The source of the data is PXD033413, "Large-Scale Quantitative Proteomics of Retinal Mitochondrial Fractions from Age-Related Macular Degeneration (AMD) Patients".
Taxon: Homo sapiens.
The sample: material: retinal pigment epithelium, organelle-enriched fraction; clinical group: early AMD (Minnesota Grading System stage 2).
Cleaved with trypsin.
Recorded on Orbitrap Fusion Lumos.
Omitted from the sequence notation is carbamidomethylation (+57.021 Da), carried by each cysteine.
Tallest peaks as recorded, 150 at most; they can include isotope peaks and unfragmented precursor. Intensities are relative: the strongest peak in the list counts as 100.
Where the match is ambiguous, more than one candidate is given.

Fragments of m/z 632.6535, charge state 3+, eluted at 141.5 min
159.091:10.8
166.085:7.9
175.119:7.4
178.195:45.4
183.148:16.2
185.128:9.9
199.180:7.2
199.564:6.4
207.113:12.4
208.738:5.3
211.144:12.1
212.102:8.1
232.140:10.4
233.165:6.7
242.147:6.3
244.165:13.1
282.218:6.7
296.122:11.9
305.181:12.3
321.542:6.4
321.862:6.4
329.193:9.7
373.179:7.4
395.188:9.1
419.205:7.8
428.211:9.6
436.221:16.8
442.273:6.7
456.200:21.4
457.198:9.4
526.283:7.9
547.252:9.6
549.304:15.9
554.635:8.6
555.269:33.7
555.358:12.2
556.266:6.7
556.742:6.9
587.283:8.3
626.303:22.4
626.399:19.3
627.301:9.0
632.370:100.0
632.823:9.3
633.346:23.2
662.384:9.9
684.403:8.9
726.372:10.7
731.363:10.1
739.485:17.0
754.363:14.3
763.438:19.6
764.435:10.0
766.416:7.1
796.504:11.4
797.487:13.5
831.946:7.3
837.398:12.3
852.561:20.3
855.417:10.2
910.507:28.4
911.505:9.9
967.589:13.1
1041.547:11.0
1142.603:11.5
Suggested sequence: HGFNVAQTMFTLLMTGK (confident)
Modified residues: none
Molecular formula: C85H134N22O23S2
Intensity explained: 34%
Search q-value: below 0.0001
Protein match: Rod cGMP-specific 3',5'-cyclic phosphodiesterase subunit beta (PDE6B, P35913)
Species: Homo sapiens
Ions assigned: y_3 305.181, y_4 436.221, y_5 549.304, y_6 662.384, y_7 763.438, y_8 910.507, y_9 1041.547, y_10 1142.603, b_4 456.200, b_5 555.269, b_6 626.303, b_7 754.363, b_8 855.417, b_8^2 428.211, b_8-18 837.398, b_8-18^2 419.205, a_7 726.372, b_6 M+1 627.301, y_7 M+1 764.435, y_8 M+1 911.505